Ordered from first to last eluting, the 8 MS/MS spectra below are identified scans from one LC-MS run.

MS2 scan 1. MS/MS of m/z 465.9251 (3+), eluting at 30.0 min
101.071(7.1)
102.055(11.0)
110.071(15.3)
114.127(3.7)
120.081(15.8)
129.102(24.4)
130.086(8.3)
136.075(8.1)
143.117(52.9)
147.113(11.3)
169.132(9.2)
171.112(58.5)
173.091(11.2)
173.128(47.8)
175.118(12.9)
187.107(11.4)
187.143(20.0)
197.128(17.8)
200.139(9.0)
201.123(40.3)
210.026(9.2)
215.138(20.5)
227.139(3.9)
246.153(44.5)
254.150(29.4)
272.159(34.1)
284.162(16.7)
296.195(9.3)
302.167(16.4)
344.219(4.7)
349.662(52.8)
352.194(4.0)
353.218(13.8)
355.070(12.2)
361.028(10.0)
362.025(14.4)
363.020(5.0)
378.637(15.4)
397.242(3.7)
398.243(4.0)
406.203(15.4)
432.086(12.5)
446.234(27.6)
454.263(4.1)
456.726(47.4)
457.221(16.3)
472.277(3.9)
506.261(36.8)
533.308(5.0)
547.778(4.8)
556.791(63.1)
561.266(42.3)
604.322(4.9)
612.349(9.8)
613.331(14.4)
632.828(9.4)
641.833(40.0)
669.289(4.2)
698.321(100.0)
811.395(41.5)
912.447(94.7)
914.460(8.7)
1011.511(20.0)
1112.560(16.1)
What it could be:
  IGITVTIHDAEAR	secure
Taxon: Bacillus subtilis
Observed mass: 1394.753 Da
Fragment annotation:
101.071(7.1) ?
102.055(11.0) immonium E
110.071(15.3) immonium H
114.127(3.7) ?
120.081(15.8) ?
129.102(24.4) ?
130.086(8.3) ?
136.075(8.1) ?
143.117(52.9) a2
147.113(11.3) ?
169.132(9.2) ?
171.112(58.5) b2
173.091(11.2) ?
173.128(47.8) internal TV-CO
175.118(12.9) y1
187.107(11.4) ?
187.143(20.0) internal IT-CO
197.128(17.8) internal IT-H2O
200.139(9.0) ?
201.123(40.3) internal TV
210.026(9.2) ?
215.138(20.5) internal IT
227.139(3.9) ?
246.153(44.5) y2
254.150(29.4) internal GIT-H2O
272.159(34.1) internal GIT
284.162(16.7) ?
296.195(9.3) ?
302.167(16.4) internal TVT
344.219(4.7) ?
349.662(52.8) y6++
352.194(4.0) internal TIH
353.218(13.8) ?
355.070(12.2) ?
361.028(10.0) ?
362.025(14.4) ?
363.020(5.0) ?
378.637(15.4) ?
397.242(3.7) ?
398.243(4.0) ?
406.203(15.4) y7++
432.086(12.5) ?
446.234(27.6) y4
454.263(4.1) ?
456.726(47.4) y8++
457.221(16.3) ?
472.277(3.9) ?
506.261(36.8) y9++
533.308(5.0) ?
547.778(4.8) y10-H2O++
556.791(63.1) y10++
561.266(42.3) y5
604.322(4.9) y11-H2O++
612.349(9.8) ?
613.331(14.4) y11++
632.828(9.4) y12-H2O++
641.833(40.0) y12++
669.289(4.2) ?
698.321(100.0) y6
811.395(41.5) y7
912.447(94.7) y8
914.460(8.7) ?
1011.511(20.0) y9
1112.560(16.1) y10

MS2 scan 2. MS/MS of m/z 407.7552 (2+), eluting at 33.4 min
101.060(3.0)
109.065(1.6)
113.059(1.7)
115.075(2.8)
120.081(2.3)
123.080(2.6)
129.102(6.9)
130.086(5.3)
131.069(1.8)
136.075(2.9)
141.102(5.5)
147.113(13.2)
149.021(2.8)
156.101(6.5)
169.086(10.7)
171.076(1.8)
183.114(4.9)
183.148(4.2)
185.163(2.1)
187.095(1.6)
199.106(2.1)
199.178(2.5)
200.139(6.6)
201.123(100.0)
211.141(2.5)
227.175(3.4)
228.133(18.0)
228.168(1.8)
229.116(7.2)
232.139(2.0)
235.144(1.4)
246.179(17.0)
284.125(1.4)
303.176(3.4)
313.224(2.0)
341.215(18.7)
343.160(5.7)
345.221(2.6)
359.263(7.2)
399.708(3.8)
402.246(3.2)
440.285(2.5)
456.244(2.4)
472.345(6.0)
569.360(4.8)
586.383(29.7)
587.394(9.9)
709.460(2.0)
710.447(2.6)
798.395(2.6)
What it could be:
  DINLIVK	secure
Taxon: Bacillus subtilis
Observed mass: 813.496 Da
Fragment annotation:
101.060(3.0) ?
109.065(1.6) ?
113.059(1.7) ?
115.075(2.8) ?
120.081(2.3) ?
123.080(2.6) ?
129.102(6.9) y1-H2O
130.086(5.3) y1-NH3
131.069(1.8) ?
136.075(2.9) ?
141.102(5.5) ?
147.113(13.2) y1
149.021(2.8) ?
156.101(6.5) ?
169.086(10.7) ?
171.076(1.8) ?
183.114(4.9) ?
183.148(4.2) ?
185.163(2.1) ?
187.095(1.6) ?
199.106(2.1) ?
199.178(2.5) internal LI-CO
200.139(6.6) internal IN-CO
201.123(100.0) a2
211.141(2.5) ?
227.175(3.4) internal LI
228.133(18.0) internal IN
228.168(1.8) y4-NH3++
229.116(7.2) b2
232.139(2.0) ?
235.144(1.4) ?
246.179(17.0) y2
284.125(1.4) ?
303.176(3.4) ?
313.224(2.0) ?
341.215(18.7) internal INL
343.160(5.7) b3
345.221(2.6) ?
359.263(7.2) y3
399.708(3.8) ?
402.246(3.2) ?
440.285(2.5) internal NLIV
456.244(2.4) b4
472.345(6.0) y4
569.360(4.8) y5-NH3
586.383(29.7) y5
587.394(9.9) ?
709.460(2.0) ?
710.447(2.6) ?
798.395(2.6) ?

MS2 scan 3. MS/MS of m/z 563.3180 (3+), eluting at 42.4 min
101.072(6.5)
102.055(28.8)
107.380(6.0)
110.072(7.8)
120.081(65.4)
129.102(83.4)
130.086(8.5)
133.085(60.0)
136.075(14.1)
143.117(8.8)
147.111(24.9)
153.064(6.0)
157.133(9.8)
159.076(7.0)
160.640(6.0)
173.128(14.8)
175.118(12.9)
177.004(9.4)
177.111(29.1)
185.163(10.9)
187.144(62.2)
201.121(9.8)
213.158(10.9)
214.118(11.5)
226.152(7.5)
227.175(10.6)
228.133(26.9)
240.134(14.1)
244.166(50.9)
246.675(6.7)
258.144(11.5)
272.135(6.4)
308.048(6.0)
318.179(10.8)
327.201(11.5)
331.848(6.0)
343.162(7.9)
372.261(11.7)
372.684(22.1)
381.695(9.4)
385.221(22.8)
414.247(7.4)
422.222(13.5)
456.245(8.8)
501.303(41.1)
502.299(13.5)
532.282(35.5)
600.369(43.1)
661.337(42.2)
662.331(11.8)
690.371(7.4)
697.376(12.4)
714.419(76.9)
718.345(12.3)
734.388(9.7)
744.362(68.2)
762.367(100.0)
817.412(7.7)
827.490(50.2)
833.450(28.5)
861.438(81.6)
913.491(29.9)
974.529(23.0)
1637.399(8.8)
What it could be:
  RDLFETVLNVEKPK	secure
Taxon: Bacillus subtilis
Observed mass: 1686.932 Da
Fragment annotation:
101.072(6.5) ?
102.055(28.8) immonium E
107.380(6.0) ?
110.072(7.8) ?
120.081(65.4) immonium F
129.102(83.4) y1-H2O
130.086(8.5) y1-NH3
133.085(60.0) ?
136.075(14.1) ?
143.117(8.8) ?
147.111(24.9) y1
153.064(6.0) ?
157.133(9.8) ?
159.076(7.0) ?
160.640(6.0) ?
173.128(14.8) ?
175.118(12.9) ?
177.004(9.4) ?
177.111(29.1) ?
185.163(10.9) internal VL-CO
187.144(62.2) ?
201.121(9.8) ?
213.158(10.9) internal VL
214.118(11.5) internal NV
226.152(7.5) ?
227.175(10.6) ?
228.133(26.9) internal LN
240.134(14.1) internal EK-H2O
244.166(50.9) y2
246.675(6.7) ?
258.144(11.5) internal EK
272.135(6.4) b2
308.048(6.0) ?
318.179(10.8) ?
327.201(11.5) internal VLN
331.848(6.0) ?
343.162(7.9) internal NVE
372.261(11.7) y3
372.684(22.1) b6-H2O++
381.695(9.4) b6++
385.221(22.8) b3
414.247(7.4) y7++
422.222(13.5) b7-H2O++
456.245(8.8) internal LNVE
501.303(41.1) y4
502.299(13.5) ?
532.282(35.5) b4
600.369(43.1) y5
661.337(42.2) b5
662.331(11.8) ?
690.371(7.4) ?
697.376(12.4) y6-NH3
714.419(76.9) y6
718.345(12.3) ?
734.388(9.7) ?
744.362(68.2) b6-H2O
762.367(100.0) b6
817.412(7.7) ?
827.490(50.2) y7
833.450(28.5) a7
861.438(81.6) b7
913.491(29.9) ?
974.529(23.0) b8
1637.399(8.8) ?

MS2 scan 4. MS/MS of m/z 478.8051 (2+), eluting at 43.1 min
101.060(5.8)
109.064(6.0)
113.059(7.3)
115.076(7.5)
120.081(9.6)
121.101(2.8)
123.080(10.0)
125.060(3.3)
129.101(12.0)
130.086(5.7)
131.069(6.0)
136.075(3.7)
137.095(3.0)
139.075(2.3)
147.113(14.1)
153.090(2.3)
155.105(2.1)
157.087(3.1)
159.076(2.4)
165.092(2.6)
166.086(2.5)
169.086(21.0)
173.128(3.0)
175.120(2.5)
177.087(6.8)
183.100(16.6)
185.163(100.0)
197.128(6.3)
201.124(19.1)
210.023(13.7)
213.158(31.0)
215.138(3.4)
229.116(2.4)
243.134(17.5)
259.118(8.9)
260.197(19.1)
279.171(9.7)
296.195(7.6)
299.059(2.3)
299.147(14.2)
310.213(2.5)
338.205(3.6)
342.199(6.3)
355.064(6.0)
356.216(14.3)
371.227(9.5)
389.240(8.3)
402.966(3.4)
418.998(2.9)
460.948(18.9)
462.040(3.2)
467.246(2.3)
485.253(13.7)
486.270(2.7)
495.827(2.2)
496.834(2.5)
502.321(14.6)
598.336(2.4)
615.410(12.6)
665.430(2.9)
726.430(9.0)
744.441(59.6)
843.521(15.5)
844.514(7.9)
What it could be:
  LVEIIELK	secure
Taxon: Bacillus subtilis
Observed mass: 955.596 Da
Fragment annotation:
101.060(5.8) ?
109.064(6.0) ?
113.059(7.3) ?
115.076(7.5) ?
120.081(9.6) ?
121.101(2.8) ?
123.080(10.0) ?
125.060(3.3) ?
129.101(12.0) y1-H2O
130.086(5.7) y1-NH3
131.069(6.0) ?
136.075(3.7) ?
137.095(3.0) ?
139.075(2.3) ?
147.113(14.1) y1
153.090(2.3) ?
155.105(2.1) ?
157.087(3.1) ?
159.076(2.4) ?
165.092(2.6) ?
166.086(2.5) ?
169.086(21.0) ?
173.128(3.0) ?
175.120(2.5) ?
177.087(6.8) ?
183.100(16.6) ?
185.163(100.0) a2
197.128(6.3) ?
201.124(19.1) internal VE-CO
210.023(13.7) ?
213.158(31.0) b2
215.138(3.4) internal EI-CO
229.116(2.4) internal VE
243.134(17.5) internal EI
259.118(8.9) ?
260.197(19.1) y2
279.171(9.7) ?
296.195(7.6) ?
299.059(2.3) ?
299.147(14.2) ?
310.213(2.5) ?
338.205(3.6) internal EII-H2O
342.199(6.3) b3
355.064(6.0) ?
356.216(14.3) internal EII
371.227(9.5) y3-H2O
389.240(8.3) y3
402.966(3.4) ?
418.998(2.9) ?
460.948(18.9) ?
462.040(3.2) ?
467.246(2.3) ?
485.253(13.7) ?
486.270(2.7) ?
495.827(2.2) ?
496.834(2.5) ?
502.321(14.6) y4
598.336(2.4) ?
615.410(12.6) y5
665.430(2.9) ?
726.430(9.0) y6-H2O
744.441(59.6) y6
843.521(15.5) y7
844.514(7.9) ?

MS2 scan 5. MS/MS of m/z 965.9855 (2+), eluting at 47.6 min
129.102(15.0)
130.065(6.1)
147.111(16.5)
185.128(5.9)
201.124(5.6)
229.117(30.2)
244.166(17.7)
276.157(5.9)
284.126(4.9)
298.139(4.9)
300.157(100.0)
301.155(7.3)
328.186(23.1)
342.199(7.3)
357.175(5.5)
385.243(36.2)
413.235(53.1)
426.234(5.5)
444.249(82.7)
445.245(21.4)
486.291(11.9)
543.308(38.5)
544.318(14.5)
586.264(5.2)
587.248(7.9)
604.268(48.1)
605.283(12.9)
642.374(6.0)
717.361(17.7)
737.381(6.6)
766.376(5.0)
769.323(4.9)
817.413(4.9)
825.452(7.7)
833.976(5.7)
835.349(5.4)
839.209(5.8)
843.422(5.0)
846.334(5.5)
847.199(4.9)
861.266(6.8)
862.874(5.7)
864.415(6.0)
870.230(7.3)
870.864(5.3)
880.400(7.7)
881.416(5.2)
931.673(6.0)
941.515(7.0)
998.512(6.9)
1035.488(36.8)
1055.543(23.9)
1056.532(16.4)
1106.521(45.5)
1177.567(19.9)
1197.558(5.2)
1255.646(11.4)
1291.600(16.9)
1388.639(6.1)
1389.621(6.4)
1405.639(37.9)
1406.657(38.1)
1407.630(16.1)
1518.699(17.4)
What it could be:
  LDALINNAAGNFIC[Carbamidomethyl]PAEK	secure
Taxon: Bacillus subtilis
Observed mass: 1929.956 Da
Fragment annotation:
129.102(15.0) y1-H2O
130.065(6.1) ?
147.111(16.5) y1
185.128(5.9) internal AL
201.124(5.6) a2
229.117(30.2) b2
244.166(17.7) ?
276.157(5.9) y2
284.126(4.9) ?
298.139(4.9) internal PAE
300.157(100.0) b3
301.155(7.3) ?
328.186(23.1) ?
342.199(7.3) ?
357.175(5.5) ?
385.243(36.2) a4
413.235(53.1) b4
426.234(5.5) y4-H2O
444.249(82.7) y4
445.245(21.4) ?
486.291(11.9) ?
543.308(38.5) ?
544.318(14.5) ?
586.264(5.2) y5-H2O
587.248(7.9) y5-NH3
604.268(48.1) y5
605.283(12.9) ?
642.374(6.0) ?
717.361(17.7) y6
737.381(6.6) b7-NH3
766.376(5.0) ?
769.323(4.9) ?
817.413(4.9) ?
825.452(7.7) b8
833.976(5.7) ?
835.349(5.4) ?
839.209(5.8) ?
843.422(5.0) y16-NH3++
846.334(5.5) ?
847.199(4.9) ?
861.266(6.8) ?
862.874(5.7) ?
864.415(6.0) y7
870.230(7.3) ?
870.864(5.3) ?
880.400(7.7) ?
881.416(5.2) ?
931.673(6.0) ?
941.515(7.0) ?
998.512(6.9) ?
1035.488(36.8) y9
1055.543(23.9) ?
1056.532(16.4) ?
1106.521(45.5) y10
1177.567(19.9) y11
1197.558(5.2) ?
1255.646(11.4) ?
1291.600(16.9) y12
1388.639(6.1) y13-NH3
1389.621(6.4) ?
1405.639(37.9) y13
1406.657(38.1) ?
1407.630(16.1) ?
1518.699(17.4) ?

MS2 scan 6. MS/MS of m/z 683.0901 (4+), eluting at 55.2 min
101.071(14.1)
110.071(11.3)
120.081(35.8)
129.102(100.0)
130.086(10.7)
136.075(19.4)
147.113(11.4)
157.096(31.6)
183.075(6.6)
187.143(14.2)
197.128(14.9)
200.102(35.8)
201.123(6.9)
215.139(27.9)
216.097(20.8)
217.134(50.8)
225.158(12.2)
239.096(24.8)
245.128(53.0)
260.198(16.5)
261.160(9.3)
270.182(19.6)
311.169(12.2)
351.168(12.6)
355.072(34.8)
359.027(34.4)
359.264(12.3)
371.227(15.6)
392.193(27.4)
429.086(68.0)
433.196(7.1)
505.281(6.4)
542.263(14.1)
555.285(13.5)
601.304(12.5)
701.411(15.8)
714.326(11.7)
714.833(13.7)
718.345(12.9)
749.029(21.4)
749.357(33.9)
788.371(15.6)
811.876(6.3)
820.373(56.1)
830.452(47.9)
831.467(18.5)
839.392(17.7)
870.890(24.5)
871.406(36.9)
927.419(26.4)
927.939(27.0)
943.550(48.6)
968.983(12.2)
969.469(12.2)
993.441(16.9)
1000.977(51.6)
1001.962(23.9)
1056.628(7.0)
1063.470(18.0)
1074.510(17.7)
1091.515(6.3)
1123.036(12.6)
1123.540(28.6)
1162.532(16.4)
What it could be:
  GVITNPFFLTPDHQVFDAEHLM[Oxidation]GK	secure
Taxon: Bacillus subtilis
Observed mass: 2728.331 Da
Fragment annotation:
101.071(14.1) immonium Q
110.071(11.3) immonium H
120.081(35.8) immonium F
129.102(100.0) a2
130.086(10.7) y1-NH3
136.075(19.4) ?
147.113(11.4) y1
157.096(31.6) b2
183.075(6.6) ?
187.143(14.2) ?
197.128(14.9) ?
200.102(35.8) ?
201.123(6.9) ?
215.139(27.9) ?
216.097(20.8) ?
217.134(50.8) ?
225.158(12.2) ?
239.096(24.8) ?
245.128(53.0) ?
260.198(16.5) ?
261.160(9.3) ?
270.182(19.6) b3
311.169(12.2) ?
351.168(12.6) y3
355.072(34.8) ?
359.027(34.4) ?
359.264(12.3) ?
371.227(15.6) b4
392.193(27.4) y7-H2O++
429.086(68.0) ?
433.196(7.1) ?
505.281(6.4) internal PFFL
542.263(14.1) ?
555.285(13.5) ?
601.304(12.5) y5
701.411(15.8) ?
714.326(11.7) ?
714.833(13.7) ?
718.345(12.9) ?
749.029(21.4) y19+++
749.357(33.9) y19+++ isotope
788.371(15.6) ?
811.876(6.3) y14-NH3++
820.373(56.1) y14++
830.452(47.9) ?
831.467(18.5) ?
839.392(17.7) ?
870.890(24.5) y15++
871.406(36.9) ?
927.419(26.4) ?
927.939(27.0) ?
943.550(48.6) ?
968.983(12.2) y17-CH4SO++
969.469(12.2) ?
993.441(16.9) ?
1000.977(51.6) y17++
1001.962(23.9) ?
1056.628(7.0) ?
1063.470(18.0) y9
1074.510(17.7) y18++
1091.515(6.3) ?
1123.036(12.6) y19++
1123.540(28.6) y19++ isotope
1162.532(16.4) ?

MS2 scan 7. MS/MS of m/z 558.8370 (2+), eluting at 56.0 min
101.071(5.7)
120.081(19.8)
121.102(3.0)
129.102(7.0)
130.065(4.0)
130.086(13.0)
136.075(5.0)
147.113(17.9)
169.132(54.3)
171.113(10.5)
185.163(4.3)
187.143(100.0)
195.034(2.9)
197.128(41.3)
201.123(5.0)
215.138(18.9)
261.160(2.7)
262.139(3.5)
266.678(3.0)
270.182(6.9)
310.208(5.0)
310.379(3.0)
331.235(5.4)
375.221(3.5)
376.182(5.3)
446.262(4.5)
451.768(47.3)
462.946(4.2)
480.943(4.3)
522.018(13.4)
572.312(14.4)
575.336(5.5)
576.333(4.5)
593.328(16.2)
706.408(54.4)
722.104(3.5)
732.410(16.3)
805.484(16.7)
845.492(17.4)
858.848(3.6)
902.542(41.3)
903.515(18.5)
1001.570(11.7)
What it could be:
  TIPVLFDIAK	secure
Taxon: Bacillus subtilis
Observed mass: 1115.659 Da
Fragment annotation:
101.071(5.7) ?
120.081(19.8) immonium F
121.102(3.0) ?
129.102(7.0) y1-H2O
130.065(4.0) ?
130.086(13.0) y1-NH3
136.075(5.0) ?
147.113(17.9) y1
169.132(54.3) ?
171.113(10.5) ?
185.163(4.3) ?
187.143(100.0) a2
195.034(2.9) ?
197.128(41.3) b2-H2O
201.123(5.0) y2-NH3
215.138(18.9) b2
261.160(2.7) internal LF
262.139(3.5) ?
266.678(3.0) ?
270.182(6.9) ?
310.208(5.0) ?
310.379(3.0) ?
331.235(5.4) y3
375.221(3.5) ?
376.182(5.3) ?
446.262(4.5) y4
451.768(47.3) y8++
462.946(4.2) ?
480.943(4.3) ?
522.018(13.4) ?
572.312(14.4) internal PVLFD
575.336(5.5) ?
576.333(4.5) ?
593.328(16.2) y5
706.408(54.4) y6
722.104(3.5) ?
732.410(16.3) ?
805.484(16.7) y7
845.492(17.4) ?
858.848(3.6) ?
902.542(41.3) y8
903.515(18.5) ?
1001.570(11.7) ?

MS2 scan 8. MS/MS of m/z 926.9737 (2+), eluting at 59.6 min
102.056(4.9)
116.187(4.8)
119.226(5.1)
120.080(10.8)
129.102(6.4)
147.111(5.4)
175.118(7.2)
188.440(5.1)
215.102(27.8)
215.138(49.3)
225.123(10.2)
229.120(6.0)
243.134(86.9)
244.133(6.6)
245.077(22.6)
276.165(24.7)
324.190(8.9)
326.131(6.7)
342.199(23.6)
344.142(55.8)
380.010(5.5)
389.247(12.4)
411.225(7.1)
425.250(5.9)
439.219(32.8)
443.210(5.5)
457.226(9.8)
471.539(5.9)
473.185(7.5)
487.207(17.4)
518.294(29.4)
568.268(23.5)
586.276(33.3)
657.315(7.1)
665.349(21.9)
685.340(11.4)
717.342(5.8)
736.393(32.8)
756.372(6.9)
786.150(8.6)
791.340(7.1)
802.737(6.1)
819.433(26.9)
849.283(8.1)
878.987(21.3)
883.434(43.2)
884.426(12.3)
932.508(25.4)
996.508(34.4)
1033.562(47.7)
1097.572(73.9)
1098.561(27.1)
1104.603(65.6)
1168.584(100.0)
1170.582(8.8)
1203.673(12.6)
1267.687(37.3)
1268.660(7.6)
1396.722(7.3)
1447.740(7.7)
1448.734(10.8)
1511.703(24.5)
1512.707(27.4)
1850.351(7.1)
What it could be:
  ELVDEVATLM[Oxidation]AFEITR	secure
Taxon: Bacillus subtilis
Observed mass: 1851.933 Da
Fragment annotation:
102.056(4.9) a1
116.187(4.8) ?
119.226(5.1) ?
120.080(10.8) immonium F
129.102(6.4) ?
147.111(5.4) ?
175.118(7.2) y1
188.440(5.1) ?
215.102(27.8) internal VD
215.138(49.3) a2
225.123(10.2) b2-H2O
229.120(6.0) ?
243.134(86.9) b2
244.133(6.6) ?
245.077(22.6) internal DE
276.165(24.7) y2
324.190(8.9) b3-H2O
326.131(6.7) internal VDE-H2O
342.199(23.6) b3
344.142(55.8) internal VDE
380.010(5.5) ?
389.247(12.4) y3
411.225(7.1) ?
425.250(5.9) ?
439.219(32.8) b4-H2O
443.210(5.5) internal VDEV
457.226(9.8) b4
471.539(5.9) ?
473.185(7.5) ?
487.207(17.4) ?
518.294(29.4) y4
568.268(23.5) b5-H2O
586.276(33.3) b5
657.315(7.1) ?
665.349(21.9) y5
685.340(11.4) b6
717.342(5.8) ?
736.393(32.8) y6
756.372(6.9) b7
786.150(8.6) ?
791.340(7.1) ?
802.737(6.1) ?
819.433(26.9) y7-CH4SO
849.283(8.1) ?
878.987(21.3) ?
883.434(43.2) y7
884.426(12.3) ?
932.508(25.4) ?
996.508(34.4) y8
1033.562(47.7) y9-CH4SO
1097.572(73.9) y9
1098.561(27.1) ?
1104.603(65.6) y10-CH4SO
1168.584(100.0) y10
1170.582(8.8) b11-H2O
1203.673(12.6) y11-CH4SO
1267.687(37.3) y11
1268.660(7.6) ?
1396.722(7.3) y12
1447.740(7.7) y13-CH4SO
1448.734(10.8) y13-CH4SO isotope
1511.703(24.5) y13
1512.707(27.4) y13 isotope
1850.351(7.1) ?

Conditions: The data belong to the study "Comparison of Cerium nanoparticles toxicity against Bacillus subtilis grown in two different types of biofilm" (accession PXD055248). The sample was prepared from Bacillus subtilis. Conditions of this sample: strain: NCIB3610. The digesting enzyme was trypsin. What were the spectra measured on? Q Exactive.